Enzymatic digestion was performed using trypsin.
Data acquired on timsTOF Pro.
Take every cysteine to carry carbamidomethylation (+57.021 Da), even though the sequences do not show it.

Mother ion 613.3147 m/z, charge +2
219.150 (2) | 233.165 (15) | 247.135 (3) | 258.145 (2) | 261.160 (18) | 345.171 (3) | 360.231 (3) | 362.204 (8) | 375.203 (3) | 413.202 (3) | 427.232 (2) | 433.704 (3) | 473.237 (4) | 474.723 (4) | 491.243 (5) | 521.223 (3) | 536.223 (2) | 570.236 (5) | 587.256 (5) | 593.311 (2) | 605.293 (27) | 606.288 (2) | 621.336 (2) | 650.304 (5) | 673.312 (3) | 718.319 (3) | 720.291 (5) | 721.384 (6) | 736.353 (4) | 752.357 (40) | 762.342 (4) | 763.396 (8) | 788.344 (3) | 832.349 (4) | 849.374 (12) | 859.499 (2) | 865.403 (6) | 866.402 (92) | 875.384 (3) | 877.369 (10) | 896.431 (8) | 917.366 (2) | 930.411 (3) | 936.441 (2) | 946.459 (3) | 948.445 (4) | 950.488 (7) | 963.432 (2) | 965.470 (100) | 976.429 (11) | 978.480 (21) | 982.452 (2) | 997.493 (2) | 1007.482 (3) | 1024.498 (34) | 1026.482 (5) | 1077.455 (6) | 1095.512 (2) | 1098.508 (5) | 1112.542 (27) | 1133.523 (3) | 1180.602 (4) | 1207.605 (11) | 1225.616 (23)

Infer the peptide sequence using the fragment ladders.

The neutral mass is 1224.615 Da for the 2+ precursor at m/z 613.3147.

The y series is read from the C-terminus and starts from water plus a proton (19.018):
y ion 362.204: +343.186 = an unassigned stretch
y ion 491.243: +129.039 = E
y ion 605.293: +114.050 = N
y ion 752.357: +147.064 = F
y ion 866.402: +114.045 = N
y ion 965.470: +99.068 = V
y ion 1112.542: +147.072 = F
From: last y ion; to: whole peptide (MH+); difference: 113.08 = L/I

For the b series, read from the N-terminus and start from a proton (1.007):
b2 261.160: +260.153 = a mass that would fit F + L/I
b3 360.231: +99.071 = V
b5 621.336: +261.105 = a mass that would fit F + N
b ion 978.480: +357.144 = an unassigned stretch
Last b ion to whole peptide (MH+, less water): 229.13 = a mass that would fit K + T

Across the two ladders, b 978.480 to the complement of y 362.204: 114.05 = N

Reading, N- to C-terminus: LFVNFNEN[gap 229.13] (unresolved stretches are given as masses). Each L may be isoleucine.

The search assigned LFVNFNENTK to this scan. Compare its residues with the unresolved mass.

229.13 Da is TK, whose residues add up to 229.143.
Calculated mass 1224.614 Da; observed 1224.615 Da.

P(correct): 99%
Fragment annotation:
362.204  y3
491.243  y4
605.293  y5
752.357  y6
866.402  y7
433.704  y7²⁺
965.470  y8
1112.542  y9
261.160  b2
360.231  b3
621.336  b5
978.480  b8
345.171  y3-NH3
473.237  y4-H2O
849.374  y7-NH3
948.445  y8-NH3
474.723  y8-NH3²⁺
1095.512  y9-NH3
233.165  a2
1225.616  precursor